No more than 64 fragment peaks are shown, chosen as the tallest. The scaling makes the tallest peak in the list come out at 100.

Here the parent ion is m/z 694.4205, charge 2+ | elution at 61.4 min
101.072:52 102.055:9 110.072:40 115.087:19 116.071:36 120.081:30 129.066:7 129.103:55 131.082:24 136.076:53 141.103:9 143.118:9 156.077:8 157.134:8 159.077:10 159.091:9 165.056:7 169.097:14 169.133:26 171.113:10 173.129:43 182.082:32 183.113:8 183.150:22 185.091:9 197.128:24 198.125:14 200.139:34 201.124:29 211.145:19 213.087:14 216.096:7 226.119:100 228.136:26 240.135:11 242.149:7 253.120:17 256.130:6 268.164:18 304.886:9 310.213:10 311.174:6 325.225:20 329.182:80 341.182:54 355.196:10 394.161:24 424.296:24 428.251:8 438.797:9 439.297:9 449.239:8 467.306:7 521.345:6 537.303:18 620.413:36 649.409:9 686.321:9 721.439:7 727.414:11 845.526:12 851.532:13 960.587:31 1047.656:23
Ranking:
#1 TVQVPVKVPVPQP (99%)
Calculated monoisotopic mass: 1386.8235 Da | Error: +2.1 ppm | Source protein: Uncharacterized protein (HERILL_LOCUS8358, A0A7R8URQ8) | Position in protein: 295-307 | Order not fixed by the main ion series: T1-V2, P5-V8, P9-V10, P11-Q12
Assigned peaks:
101.072 52 immonium Q
102.055 9 ?
110.072 40 ?
115.087 19 ?
116.071 36 y1
120.081 30 ?
129.066 7 ?
129.103 55 ?
131.082 24 ?
136.076 53 ?
141.103 9 ?
143.118 9 ?
156.077 8 ?
157.134 8 ?
159.077 10 ?
159.091 9 ?
165.056 7 ?
169.097 14 ?
169.133 26 ?
171.113 10 ?
173.129 43 a2
182.082 32 ?
183.113 8 b2-H2O
183.150 22 ?
185.091 9 ?
197.128 24 ?
198.125 14 ?
200.139 34 ?
201.124 29 b2
211.145 19 ?
213.087 14 ?
216.096 7 ?
226.119 100 y2-H2O
228.136 26 ?
240.135 11 ?
242.149 7 ?
253.120 17 ?
256.130 6 ?
268.164 18 ?
304.886 9 ?
310.213 10 ?
311.174 6 b3-H2O
325.225 20 internal PVK
329.182 80 b3
341.182 54 y3
355.196 10 ?
394.161 24 ?
424.296 24 ?
428.251 8 b4
438.797 9 ?
439.297 9 ?
449.239 8 ?
467.306 7 ?
521.345 6 internal PVKVP
537.303 18 y5
620.413 36 internal PVKVPV
649.409 9 ?
686.321 9 ?
721.439 7 ?
727.414 11 ?
845.526 12 ?
851.532 13 b8
960.587 31 y9
1047.656 23 b10

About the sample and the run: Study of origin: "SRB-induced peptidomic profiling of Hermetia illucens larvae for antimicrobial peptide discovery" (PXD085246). The material is from Hermetia illucens. Sample conditions: material: whole larvae; time: fifth-instar larvae, 24 h after challenge; treatment: untreated control; extract: 8 M urea lysate, ultrafiltration filtrate (peptides). These are peptides measured without any protease digest. The spectra come from Q Exactive HF-X, and fragmentation was by HCD.